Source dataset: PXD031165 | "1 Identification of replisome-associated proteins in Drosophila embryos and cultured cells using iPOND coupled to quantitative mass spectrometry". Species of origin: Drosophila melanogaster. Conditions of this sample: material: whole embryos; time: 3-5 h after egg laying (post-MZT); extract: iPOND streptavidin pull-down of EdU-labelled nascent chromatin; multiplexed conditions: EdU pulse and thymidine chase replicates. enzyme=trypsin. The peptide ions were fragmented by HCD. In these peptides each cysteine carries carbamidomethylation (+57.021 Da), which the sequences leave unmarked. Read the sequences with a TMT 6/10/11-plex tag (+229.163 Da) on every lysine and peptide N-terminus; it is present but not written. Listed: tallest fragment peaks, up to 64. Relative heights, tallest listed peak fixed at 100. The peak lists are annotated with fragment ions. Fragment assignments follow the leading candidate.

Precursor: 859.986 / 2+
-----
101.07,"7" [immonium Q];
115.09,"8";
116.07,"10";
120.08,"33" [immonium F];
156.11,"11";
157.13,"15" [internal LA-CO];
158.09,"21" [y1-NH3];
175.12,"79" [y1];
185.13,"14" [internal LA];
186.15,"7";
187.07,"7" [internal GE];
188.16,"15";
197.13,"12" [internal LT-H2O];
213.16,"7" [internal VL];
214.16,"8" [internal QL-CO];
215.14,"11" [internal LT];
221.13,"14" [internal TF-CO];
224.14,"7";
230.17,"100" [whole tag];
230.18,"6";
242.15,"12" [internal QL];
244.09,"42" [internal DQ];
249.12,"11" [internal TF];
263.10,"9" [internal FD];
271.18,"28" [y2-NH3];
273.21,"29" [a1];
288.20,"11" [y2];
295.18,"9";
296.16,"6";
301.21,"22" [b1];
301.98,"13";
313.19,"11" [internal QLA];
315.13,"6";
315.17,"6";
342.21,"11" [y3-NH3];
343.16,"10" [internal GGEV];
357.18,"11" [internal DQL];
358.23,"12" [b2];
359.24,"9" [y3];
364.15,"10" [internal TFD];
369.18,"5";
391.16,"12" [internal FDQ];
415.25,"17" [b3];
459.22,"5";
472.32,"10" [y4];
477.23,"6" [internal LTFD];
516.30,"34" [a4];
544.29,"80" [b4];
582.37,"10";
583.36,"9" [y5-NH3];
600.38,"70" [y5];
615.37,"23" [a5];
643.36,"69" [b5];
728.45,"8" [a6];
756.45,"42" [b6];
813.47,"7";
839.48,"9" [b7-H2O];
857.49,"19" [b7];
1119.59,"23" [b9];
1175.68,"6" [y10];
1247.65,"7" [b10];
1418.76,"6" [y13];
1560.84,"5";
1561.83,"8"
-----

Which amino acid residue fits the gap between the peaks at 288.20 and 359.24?
Peak-to-peak difference 71.04; matches alanine (A), residue mass 71.04.

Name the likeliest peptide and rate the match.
{"AGGEVLTFDQLALR": "99%"}

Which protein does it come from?
Large ribosomal subunit protein eL18 (RpL18, Q9VS34), residues 116 to 129.

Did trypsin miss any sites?
No, none.